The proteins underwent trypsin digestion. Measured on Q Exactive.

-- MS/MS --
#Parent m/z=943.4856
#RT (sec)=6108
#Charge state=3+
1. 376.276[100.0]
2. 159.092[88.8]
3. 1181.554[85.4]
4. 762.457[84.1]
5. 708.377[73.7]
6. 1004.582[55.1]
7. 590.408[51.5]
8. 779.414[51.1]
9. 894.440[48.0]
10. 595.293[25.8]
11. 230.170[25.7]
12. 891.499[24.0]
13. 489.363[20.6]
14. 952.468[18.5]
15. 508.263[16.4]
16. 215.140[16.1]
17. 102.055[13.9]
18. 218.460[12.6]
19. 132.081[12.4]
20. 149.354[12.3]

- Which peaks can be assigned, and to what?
  102.055 E immonium, 159.092 W immonium, 215.140 int LT, 230.170 tag ion, 376.276 y1, 489.363 y2, 508.263 b2, 590.408 y3, 595.293 b3, 708.377 b4, 762.457 y5, 779.414 b5, 891.499 y6, 894.440 b6, 1004.582 y7, 1181.554 b9

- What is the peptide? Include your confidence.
  [TMT6plex]-DYSLADGTELTGSWVIEGDTLK[TMT6plex] [confident]

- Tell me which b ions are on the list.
  b2, b3, b4, b5, b6 and b9.